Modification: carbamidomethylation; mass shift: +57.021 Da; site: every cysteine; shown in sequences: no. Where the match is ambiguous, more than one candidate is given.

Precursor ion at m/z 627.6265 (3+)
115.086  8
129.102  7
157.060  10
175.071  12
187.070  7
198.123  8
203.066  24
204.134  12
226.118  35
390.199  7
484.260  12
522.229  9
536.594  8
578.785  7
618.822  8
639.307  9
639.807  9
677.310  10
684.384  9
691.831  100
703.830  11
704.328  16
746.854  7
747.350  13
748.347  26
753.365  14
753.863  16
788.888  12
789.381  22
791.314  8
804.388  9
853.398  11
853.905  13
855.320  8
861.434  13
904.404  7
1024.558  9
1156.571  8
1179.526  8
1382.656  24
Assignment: SDAPQPETGHIAASEGEGK
Chance of being right: 0.99
Next best: none found
Mods: none
Chemical formula: C77H121N23O32
Calculated mass: 1879.8548 Da
Precursor error: +1.5 ppm
Share of listed intensity explained: 61%
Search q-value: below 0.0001
Protein: Uncharacterized protein (TGME49_217480, A0A125YJJ2)
Residues: 206-224
Species: Toxoplasma gondii
Measured neutral mass: 1879.858 Da
Order not fixed by the main ion series: S1-D2, P4-Q5, P6-E7, T8-H10, A13-E15, G16-E17, G18-K19
Labelled peaks:
691.831 → y14++
226.118 → internal-PQ
748.347 → y8
203.066 → b2
1382.656 → y14
747.350 → y15-NH3++
861.434 → y9
175.071 → a2
204.134 → y2
677.310 → y7
804.388 → y16++
522.229 → internal-PETGH
536.594 → y16+++
198.123 → internal-PQ-CO
1156.571 → y12
746.854 → y15-H2O++
578.785 → y12++
187.070 → internal-DA
129.102 → y1-H2O
390.199 → y4

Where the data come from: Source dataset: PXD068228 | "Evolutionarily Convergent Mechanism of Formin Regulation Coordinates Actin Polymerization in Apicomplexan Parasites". Source species: Toxoplasma gondii ME49. The sample: strain: ME49; extract: in-gel tryptic digest. Digest: trypsin. Run on Orbitrap Eclipse.